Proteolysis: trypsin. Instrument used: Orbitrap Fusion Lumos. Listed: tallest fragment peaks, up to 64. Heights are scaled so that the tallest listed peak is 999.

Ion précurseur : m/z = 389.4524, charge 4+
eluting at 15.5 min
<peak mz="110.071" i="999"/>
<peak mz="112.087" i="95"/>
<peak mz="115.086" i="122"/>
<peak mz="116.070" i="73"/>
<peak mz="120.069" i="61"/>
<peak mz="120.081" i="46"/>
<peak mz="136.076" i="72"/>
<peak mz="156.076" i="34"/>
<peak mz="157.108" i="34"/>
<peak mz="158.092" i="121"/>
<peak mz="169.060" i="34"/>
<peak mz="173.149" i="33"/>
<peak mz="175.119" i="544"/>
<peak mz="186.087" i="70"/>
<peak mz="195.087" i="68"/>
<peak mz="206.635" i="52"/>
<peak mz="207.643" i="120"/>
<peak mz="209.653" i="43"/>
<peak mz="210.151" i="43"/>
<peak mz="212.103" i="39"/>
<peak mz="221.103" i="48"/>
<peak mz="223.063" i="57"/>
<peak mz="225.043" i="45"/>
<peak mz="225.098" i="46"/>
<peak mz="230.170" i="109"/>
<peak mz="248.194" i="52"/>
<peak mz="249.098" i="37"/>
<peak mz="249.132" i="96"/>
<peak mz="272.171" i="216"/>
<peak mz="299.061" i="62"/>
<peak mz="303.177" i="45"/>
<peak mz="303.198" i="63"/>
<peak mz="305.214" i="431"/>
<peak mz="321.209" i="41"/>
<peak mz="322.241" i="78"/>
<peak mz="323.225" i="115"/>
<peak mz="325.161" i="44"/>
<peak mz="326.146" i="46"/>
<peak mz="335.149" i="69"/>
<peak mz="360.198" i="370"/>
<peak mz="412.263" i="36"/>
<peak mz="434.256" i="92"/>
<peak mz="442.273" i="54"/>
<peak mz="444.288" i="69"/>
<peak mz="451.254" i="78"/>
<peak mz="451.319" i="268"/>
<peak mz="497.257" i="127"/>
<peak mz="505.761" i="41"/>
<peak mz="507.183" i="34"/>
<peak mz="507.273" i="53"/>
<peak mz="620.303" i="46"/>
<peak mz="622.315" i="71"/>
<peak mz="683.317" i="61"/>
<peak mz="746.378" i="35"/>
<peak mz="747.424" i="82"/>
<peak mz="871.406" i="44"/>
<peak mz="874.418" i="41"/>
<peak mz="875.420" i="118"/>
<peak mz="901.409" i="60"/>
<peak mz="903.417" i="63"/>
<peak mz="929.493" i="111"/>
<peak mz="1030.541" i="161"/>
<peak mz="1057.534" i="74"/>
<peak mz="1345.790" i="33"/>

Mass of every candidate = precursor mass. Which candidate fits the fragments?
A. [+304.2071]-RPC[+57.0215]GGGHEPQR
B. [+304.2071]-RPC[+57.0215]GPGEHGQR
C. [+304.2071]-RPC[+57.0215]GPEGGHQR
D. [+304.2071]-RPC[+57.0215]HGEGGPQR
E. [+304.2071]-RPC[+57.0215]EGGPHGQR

Best fit: B
Looking at matched b and y ions, we get 2 for A, 7 for B, 5 for C, 2 for D and 5 for E.

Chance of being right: 99%
Peaks accounted for:
ion	m/z
y1 +R	175.12
y2 +Q	303.18
y3 +G	360.20
y4 +H	497.26
y4^2+	249.13
y6 +GE	683.32
b6	929.49
y1-H2O	157.11
y1-NH3	158.09
internal GPG	212.10
imm. H	110.07
imm. R-NH3	112.09
tag ion	305.21